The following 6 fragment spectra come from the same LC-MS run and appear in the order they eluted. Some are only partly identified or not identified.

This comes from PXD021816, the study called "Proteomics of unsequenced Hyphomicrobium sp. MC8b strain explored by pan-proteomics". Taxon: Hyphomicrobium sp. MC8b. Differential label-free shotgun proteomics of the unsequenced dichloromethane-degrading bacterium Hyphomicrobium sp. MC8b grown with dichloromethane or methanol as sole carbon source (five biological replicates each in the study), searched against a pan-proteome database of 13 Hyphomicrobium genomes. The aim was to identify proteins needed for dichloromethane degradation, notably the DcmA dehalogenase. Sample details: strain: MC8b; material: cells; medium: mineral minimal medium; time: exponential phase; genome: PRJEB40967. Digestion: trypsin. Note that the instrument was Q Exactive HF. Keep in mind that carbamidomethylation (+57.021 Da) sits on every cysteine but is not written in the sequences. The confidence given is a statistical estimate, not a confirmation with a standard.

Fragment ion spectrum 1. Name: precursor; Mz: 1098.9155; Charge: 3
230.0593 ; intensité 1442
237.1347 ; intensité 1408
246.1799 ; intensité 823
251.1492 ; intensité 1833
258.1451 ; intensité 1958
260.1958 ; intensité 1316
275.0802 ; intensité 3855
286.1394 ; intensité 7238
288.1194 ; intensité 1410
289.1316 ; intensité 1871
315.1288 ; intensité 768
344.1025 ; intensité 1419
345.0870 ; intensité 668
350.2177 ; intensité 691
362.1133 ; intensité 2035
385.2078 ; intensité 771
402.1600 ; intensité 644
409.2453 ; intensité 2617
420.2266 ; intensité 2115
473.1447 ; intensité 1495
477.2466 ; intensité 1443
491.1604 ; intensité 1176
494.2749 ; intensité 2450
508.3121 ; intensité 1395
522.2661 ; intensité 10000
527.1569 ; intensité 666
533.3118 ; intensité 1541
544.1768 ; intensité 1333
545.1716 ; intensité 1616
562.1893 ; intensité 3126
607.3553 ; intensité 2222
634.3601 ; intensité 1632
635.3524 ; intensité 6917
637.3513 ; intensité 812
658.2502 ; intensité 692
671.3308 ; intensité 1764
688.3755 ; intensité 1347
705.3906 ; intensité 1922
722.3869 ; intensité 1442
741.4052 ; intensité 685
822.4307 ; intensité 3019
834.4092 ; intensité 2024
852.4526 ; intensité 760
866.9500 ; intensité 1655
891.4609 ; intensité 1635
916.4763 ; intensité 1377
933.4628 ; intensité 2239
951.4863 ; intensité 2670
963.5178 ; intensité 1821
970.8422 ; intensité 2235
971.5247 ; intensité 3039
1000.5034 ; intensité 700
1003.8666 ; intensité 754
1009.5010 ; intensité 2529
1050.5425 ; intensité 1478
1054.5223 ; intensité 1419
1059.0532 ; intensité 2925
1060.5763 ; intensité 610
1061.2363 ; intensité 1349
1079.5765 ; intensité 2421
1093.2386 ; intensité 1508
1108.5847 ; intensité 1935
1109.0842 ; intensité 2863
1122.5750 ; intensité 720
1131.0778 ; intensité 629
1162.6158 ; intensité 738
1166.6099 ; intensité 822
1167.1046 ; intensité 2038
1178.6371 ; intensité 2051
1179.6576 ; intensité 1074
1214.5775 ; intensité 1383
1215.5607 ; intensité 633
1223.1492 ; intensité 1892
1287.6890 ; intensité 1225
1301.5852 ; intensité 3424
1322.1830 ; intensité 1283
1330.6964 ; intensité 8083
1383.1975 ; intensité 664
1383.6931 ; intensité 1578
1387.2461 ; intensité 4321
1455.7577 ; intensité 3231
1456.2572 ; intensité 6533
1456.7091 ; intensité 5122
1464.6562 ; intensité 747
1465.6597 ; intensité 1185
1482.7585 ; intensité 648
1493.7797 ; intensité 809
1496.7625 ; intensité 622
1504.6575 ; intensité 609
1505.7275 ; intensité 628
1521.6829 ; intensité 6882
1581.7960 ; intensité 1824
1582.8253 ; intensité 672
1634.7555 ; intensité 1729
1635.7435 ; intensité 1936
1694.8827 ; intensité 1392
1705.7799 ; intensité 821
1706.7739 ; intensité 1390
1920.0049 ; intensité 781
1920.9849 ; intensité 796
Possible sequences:
1) DGLVHISQLSQGRPE[Methyl]TVGEVVKEGQEVYVK (weak, 45%)
2) DGLVHISQLSQGR[Methyl]PETVGEVVKEGQEVYVK (very weak, 35%)
Positional isomers that this scan does not fully resolve.
Fragment ions (best match):
* 246.1799 = y2
* 409.2453 = y3
* 508.3121 = y4
* 637.3513 = y5
* 822.4307 = y7
* 951.4863 = y8
* 1079.5765 = y9
* 1166.6099 = y21(2+)
* 1223.1492 = y22(2+)
* 1330.6964 = y24(2+)
* 1387.2461 = y25(2+)
* 1455.7577 = y26(2+)
* 1003.8666 = y27(3+)
* 1060.5763 = y29(3+)
* 286.1394 = b3
* 385.2078 = b4
* 522.2661 = b5
* 635.3524 = b6
* 722.3869 = b7
* 963.5178 = b9
* 1050.5425 = b10
* 1178.6371 = b11
* 866.9500 = b16(2+)
* 916.4763 = b17(2+)
* 1009.5010 = b19(2+)
* 1059.0532 = b20(2+)
* 1108.5847 = b21(2+)
* 933.4628 = y8-H2O
* 1322.1830 = y24-NH3(2+)
* 1496.7625 = y27-NH3(2+)
* 1000.5034 = b19-H2O(2+)
* 258.1451 = a3
* 494.2749 = a5
* 607.3553 = a6
* 1093.2386 = prec-NH3(3+)
* 237.1347 = internal-VH
* 251.1492 = internal-HI
* 315.1288 = internal-EGQ
* 350.2177 = internal-LVH
* 1109.0842 = b21(2+) M+1
* 1167.1046 = y21(2+) M+1
* 1456.2572 = y26(2+) M+1

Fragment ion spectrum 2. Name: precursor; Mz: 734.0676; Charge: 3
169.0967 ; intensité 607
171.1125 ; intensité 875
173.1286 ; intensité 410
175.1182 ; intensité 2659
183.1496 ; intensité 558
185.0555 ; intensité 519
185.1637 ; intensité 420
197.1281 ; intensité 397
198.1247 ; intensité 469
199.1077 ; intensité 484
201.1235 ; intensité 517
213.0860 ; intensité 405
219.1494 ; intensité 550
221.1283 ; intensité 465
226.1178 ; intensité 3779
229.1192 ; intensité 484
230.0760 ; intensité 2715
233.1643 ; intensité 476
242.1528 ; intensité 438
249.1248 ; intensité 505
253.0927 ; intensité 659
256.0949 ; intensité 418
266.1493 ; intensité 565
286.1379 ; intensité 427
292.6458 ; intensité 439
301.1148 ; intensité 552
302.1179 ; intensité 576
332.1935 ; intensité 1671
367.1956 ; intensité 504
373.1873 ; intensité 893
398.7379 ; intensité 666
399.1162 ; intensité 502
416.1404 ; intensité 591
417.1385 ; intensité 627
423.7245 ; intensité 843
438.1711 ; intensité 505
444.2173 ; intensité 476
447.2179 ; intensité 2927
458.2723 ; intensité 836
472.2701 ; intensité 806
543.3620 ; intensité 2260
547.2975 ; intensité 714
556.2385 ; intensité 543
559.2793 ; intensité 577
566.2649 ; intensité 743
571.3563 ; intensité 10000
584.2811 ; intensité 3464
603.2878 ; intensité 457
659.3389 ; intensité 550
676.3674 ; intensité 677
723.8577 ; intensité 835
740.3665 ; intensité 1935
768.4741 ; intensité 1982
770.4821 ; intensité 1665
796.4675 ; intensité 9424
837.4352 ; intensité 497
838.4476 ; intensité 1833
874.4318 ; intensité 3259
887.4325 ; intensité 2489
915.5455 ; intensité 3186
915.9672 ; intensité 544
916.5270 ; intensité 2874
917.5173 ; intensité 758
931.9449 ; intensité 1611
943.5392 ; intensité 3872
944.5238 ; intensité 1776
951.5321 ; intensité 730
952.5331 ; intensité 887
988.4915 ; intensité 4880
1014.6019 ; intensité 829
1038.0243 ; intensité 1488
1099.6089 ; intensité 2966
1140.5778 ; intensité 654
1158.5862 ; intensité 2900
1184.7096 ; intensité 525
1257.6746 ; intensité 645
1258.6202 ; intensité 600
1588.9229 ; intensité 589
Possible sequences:
1) RSTILPQFVGLTFGVHN[Deamidated]GQK (very strong, 98%)
Bond coverage: 12 of 19
Fragment ions:
* 332.1935 = y3
* 447.2179 = y4
* 584.2811 = y5
* 292.6458 = y5(2+)
* 740.3665 = y7
* 887.4325 = y8
* 444.2173 = y8(2+)
* 988.4915 = y9
* 1158.5862 = y11
* 1257.6746 = y12
* 458.2723 = b4
* 571.3563 = b5
* 796.4675 = b7
* 398.7379 = b7(2+)
* 943.5392 = b8
* 472.2701 = b8(2+)
* 1099.6089 = b10
* 1140.5778 = y11-H2O
* 221.1283 = b4-NH3(2+)
* 543.3620 = a5
* 768.4741 = a7
* 915.5455 = a8
* 171.1125 = internal-GL
* 198.1247 = internal-PQ-CO
* 226.1178 = internal-PQ
* 249.1248 = internal-TF
* 253.0927 = internal-HN[Deamidated]
* 301.1148 = internal-N[Deamidated]GQ
* 373.1873 = internal-PQF
* 438.1711 = internal-HN[Deamidated]GQ

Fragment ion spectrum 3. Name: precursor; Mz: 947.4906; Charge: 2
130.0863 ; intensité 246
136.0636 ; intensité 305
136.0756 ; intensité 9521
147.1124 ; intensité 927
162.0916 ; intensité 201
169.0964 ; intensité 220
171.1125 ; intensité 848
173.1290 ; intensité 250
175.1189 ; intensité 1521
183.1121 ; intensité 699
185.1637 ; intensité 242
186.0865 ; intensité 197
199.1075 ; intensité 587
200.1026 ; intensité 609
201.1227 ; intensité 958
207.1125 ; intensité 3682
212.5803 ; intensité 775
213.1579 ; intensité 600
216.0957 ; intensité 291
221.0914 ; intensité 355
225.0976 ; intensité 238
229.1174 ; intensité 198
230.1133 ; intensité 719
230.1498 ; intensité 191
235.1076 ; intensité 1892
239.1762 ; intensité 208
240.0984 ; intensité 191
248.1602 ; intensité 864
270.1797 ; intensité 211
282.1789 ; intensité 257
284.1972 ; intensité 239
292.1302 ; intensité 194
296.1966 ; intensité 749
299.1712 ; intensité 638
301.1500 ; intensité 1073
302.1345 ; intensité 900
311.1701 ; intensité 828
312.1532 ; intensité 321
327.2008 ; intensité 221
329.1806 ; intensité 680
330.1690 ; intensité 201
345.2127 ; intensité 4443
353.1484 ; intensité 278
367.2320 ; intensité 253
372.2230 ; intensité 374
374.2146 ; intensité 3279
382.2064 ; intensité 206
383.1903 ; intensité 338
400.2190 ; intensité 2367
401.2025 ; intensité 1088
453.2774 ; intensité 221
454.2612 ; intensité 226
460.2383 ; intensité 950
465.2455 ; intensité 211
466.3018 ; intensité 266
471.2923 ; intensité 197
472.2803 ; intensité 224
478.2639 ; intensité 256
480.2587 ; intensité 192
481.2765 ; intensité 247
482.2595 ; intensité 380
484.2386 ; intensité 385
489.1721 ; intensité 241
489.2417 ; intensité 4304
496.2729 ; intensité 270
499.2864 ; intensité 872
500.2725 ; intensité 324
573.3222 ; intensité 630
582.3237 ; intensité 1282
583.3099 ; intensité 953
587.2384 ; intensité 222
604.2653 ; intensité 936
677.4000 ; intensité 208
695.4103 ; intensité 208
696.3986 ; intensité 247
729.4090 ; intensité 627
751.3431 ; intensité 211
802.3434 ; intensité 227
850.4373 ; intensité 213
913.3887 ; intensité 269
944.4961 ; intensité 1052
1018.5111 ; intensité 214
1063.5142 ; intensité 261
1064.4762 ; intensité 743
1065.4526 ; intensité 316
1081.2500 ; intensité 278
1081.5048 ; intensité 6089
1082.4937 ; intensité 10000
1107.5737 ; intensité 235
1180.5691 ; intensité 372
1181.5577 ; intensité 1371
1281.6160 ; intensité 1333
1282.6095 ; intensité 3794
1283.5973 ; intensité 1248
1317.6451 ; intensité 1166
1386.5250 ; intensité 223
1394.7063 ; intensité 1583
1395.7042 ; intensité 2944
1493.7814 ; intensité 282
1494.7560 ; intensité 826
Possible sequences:
1) VTQAVITVPAYFN[Deamidated]DAQR (very strong, 99%)
Bond coverage: 12 of 16
Fragment ions:
* 175.1189 = y1
* 374.2146 = y3
* 489.2417 = y4
* 604.2653 = y5
* 751.3431 = y6
* 1082.4937 = y9
* 1181.5577 = y10
* 1282.6095 = y11
* 1395.7042 = y12
* 1494.7560 = y13
* 201.1227 = b2
* 329.1806 = b3
* 400.2190 = b4
* 499.2864 = b5
* 587.2384 = y5-NH3
* 1064.4762 = y9-H2O
* 1065.4526 = y9-NH3
* 183.1121 = b2-H2O
* 311.1701 = b3-H2O
* 312.1532 = b3-NH3
* 382.2064 = b4-H2O
* 383.1903 = b4-NH3
* 481.2765 = b5-H2O
* 482.2595 = b5-NH3
* 695.4103 = b7-H2O
* 696.3986 = b7-NH3
* 173.1290 = a2
* 372.2230 = a4
* 471.2923 = a5
* 169.0964 = internal-PA
* 171.1125 = internal-AV
* 185.1637 = internal-VI-CO
* 200.1026 = internal-QA
* 207.1125 = internal-AY-CO
* 213.1579 = internal-VI
* 230.1133 = internal-TQ
* 235.1076 = internal-AY
* 284.1972 = internal-AVI
* 299.1712 = internal-QAV
* 301.1500 = internal-TQA
* 136.0756 = immonium Y

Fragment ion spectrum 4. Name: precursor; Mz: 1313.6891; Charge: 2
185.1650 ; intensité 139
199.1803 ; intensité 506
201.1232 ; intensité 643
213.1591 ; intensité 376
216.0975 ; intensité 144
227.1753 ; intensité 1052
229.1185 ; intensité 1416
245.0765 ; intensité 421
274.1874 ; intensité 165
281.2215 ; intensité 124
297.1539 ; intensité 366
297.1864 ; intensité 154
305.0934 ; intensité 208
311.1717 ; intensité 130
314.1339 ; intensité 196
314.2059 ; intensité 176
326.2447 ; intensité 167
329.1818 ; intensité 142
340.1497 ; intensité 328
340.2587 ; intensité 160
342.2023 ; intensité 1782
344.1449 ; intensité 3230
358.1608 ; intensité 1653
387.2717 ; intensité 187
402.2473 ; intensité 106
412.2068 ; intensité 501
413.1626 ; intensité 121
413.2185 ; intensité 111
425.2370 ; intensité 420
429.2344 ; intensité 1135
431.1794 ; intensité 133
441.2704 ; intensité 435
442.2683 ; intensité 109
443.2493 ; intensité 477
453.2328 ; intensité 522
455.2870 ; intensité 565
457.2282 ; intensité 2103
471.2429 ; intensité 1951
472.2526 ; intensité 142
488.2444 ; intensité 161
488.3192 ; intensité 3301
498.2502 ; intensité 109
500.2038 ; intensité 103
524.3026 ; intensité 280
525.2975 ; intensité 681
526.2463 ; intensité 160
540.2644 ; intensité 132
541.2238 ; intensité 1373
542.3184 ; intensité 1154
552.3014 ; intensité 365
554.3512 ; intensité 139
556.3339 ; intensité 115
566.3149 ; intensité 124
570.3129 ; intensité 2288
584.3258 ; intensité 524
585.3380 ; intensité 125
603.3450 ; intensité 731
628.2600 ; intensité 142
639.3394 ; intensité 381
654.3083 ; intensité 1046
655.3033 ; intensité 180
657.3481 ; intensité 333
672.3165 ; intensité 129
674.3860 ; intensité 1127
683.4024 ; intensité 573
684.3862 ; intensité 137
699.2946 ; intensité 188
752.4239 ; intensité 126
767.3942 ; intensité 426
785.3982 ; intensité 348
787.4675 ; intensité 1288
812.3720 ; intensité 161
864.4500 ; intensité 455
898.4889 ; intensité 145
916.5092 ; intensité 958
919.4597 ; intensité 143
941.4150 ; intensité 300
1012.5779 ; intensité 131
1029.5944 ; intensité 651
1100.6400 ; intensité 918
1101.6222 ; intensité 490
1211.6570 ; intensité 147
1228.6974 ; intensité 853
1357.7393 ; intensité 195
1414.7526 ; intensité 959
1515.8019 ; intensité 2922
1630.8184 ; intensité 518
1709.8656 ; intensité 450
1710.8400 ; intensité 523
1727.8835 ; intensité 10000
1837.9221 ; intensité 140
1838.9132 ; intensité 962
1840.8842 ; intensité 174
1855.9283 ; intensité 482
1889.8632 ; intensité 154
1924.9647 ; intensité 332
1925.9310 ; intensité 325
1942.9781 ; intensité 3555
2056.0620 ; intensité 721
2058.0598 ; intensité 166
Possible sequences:
1) VEDLLISQPDTGEQALEIADTLVR with an M+1 precursor (very strong, 99%)
Bond coverage: 21 of 23
Fragment ions:
* 274.1874 = y2
* 387.2717 = y3
* 488.3192 = y4
* 603.3450 = y5
* 674.3860 = y6
* 787.4675 = y7
* 916.5092 = y8
* 1029.5944 = y9
* 1100.6400 = y10
* 1228.6974 = y11
* 1357.7393 = y12
* 1414.7526 = y13
* 1515.8019 = y14
* 1630.8184 = y15
* 1727.8835 = y16
* 864.4500 = y16(2+)
* 1855.9283 = y17
* 1942.9781 = y18
* 2056.0620 = y19
* 229.1185 = b2
* 344.1449 = b3
* 457.2282 = b4
* 570.3129 = b5
* 683.4024 = b6
* 898.4889 = b8
* 1709.8656 = b16
* 1838.9132 = b17
* 585.3380 = y5-H2O
* 657.3481 = y6-NH3
* 1012.5779 = y9-NH3
* 1211.6570 = y11-NH3
* 1710.8400 = y16-NH3
* 1837.9221 = y17-H2O
* 919.4597 = y17-H2O(2+)
* 1924.9647 = y18-H2O
* 1925.9310 = y18-NH3
* 552.3014 = b5-H2O
* 752.4239 = b7-H2O
* 201.1232 = a2
* 429.2344 = a4
* 542.3184 = a5
* 185.1650 = internal-LV-CO
* 199.1803 = internal-LL-CO
* 213.1591 = internal-LV
* 216.0975 = internal-SQ
* 227.1753 = internal-LL
* 245.0765 = internal-ED
* 311.1717 = internal-ISQ-H2O
* 314.1339 = internal-PDT
* 314.2059 = internal-LIS
* 329.1818 = internal-ISQ
* 340.1497 = internal-EDL-H2O
* 340.2587 = internal-LLI
* 342.2023 = internal-DLL
* 358.1608 = internal-EDL
* 442.2683 = internal-LISQ
* 455.2870 = internal-DLLI
* 471.2429 = internal-EDLL
* 628.2600 = internal-PDTGEQ

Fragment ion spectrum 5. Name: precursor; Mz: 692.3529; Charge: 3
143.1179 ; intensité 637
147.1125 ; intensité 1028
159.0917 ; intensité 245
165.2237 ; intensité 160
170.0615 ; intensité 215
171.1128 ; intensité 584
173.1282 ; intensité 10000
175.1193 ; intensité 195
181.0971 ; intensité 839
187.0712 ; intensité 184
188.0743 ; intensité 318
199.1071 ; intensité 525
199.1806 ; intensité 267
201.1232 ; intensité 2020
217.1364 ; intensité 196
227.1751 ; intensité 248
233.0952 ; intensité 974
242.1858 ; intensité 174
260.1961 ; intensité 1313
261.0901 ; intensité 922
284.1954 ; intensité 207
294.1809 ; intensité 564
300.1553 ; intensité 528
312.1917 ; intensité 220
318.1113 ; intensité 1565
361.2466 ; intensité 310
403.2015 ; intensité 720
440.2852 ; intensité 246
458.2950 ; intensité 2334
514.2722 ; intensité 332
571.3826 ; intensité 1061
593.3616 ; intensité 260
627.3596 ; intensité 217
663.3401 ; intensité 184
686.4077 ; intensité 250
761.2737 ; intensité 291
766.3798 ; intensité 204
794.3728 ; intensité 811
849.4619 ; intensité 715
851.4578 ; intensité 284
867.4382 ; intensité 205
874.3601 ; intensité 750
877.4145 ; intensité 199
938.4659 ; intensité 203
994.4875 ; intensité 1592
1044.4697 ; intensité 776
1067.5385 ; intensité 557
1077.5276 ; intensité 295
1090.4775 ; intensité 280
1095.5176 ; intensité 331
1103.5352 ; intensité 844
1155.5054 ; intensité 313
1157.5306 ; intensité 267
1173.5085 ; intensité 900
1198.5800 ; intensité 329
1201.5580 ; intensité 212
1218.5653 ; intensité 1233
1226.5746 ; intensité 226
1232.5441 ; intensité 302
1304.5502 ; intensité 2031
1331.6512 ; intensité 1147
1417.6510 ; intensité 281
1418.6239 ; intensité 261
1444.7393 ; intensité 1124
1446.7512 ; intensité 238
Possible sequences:
1) SIMEGILLDTMYDLPTLK + a sodium ion in place of a proton (+21.982 Da) (site open) (strong, 90%)
Fragment ions:
* 147.1125 = y1
* 260.1961 = y2
* 361.2466 = y3
* 458.2950 = y4
* 571.3826 = y5
* 686.4077 = y6
* 849.4619 = y7
* 1218.5653 = y10
* 1331.6512 = y11
* 1444.7393 = y12
* 663.3401 = y17(3+)
* 201.1232 = b2
* 994.4875 = b9
* 1226.5746 = b11
* 242.1858 = y2-H2O
* 440.2852 = y4-H2O
* 1077.5276 = b10-H2O
* 173.1282 = a2
* 1198.5800 = a11
* 143.1179 = internal-GI-CO
* 171.1128 = internal-GI
* 181.0971 = internal-PT-H2O
* 187.0712 = internal-EG
* 199.1071 = internal-PT
* 199.1806 = internal-IL-CO
* 227.1751 = internal-IL
* 233.0952 = internal-TM
* 261.0901 = internal-ME
* 284.1954 = internal-GIL
* 294.1809 = internal-LPT-H2O
* 300.1553 = internal-EGI
* 312.1917 = internal-LPT
* 318.1113 = internal-MEG

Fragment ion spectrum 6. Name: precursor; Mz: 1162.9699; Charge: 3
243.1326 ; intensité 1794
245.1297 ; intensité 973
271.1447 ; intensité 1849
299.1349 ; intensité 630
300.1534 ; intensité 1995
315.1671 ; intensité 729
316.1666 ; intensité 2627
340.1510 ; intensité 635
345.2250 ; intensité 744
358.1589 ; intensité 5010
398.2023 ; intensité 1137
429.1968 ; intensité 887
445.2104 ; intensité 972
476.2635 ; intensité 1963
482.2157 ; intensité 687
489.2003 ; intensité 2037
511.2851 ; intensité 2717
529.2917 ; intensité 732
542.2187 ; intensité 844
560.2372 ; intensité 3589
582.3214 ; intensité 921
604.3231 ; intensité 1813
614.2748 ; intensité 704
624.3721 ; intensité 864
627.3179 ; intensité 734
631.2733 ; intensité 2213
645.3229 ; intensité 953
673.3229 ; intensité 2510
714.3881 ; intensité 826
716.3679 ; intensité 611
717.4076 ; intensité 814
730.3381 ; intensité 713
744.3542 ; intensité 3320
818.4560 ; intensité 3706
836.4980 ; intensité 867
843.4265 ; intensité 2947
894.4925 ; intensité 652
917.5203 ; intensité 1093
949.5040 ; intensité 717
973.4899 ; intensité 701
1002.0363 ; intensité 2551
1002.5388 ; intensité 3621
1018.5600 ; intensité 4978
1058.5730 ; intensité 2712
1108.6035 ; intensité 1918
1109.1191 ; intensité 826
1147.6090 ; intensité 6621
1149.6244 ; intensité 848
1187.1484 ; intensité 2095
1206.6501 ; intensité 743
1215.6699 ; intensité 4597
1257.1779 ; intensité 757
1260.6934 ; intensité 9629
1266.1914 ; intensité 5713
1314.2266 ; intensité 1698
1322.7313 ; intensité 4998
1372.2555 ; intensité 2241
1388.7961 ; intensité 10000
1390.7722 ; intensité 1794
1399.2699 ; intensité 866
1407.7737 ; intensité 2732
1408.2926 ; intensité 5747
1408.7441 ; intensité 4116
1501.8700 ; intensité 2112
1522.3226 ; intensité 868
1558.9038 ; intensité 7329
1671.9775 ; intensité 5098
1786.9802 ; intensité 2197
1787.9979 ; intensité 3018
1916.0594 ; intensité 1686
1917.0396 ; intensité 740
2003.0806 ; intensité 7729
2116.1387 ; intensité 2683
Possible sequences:
1) AMLEDIAVLTGGTVISEDLGIKLETVTLQQLGR with an M+3 precursor (very weak, 20%)
2) AMLEDIAVLTGGTVISEDLGIKLETVTLQQ[Deamidated]LGR with an M+2 precursor (very weak, 20%)
3) AMLEDIAVLTGGTVISEDLGIKLETVTLQ[Deamidated]QLGR with an M+2 precursor (very weak, 20%)
The extra dalton could be deamidation or an isotope peak.
Fragment ions (best match):
* 345.2250 = y3
* 316.1666 = b3
* 445.2104 = b4
* 560.2372 = b5
* 673.3229 = b6
* 744.3542 = b7
* 843.4265 = b8
* 542.2187 = b5-H2O
* 645.3229 = a6
* 716.3679 = a7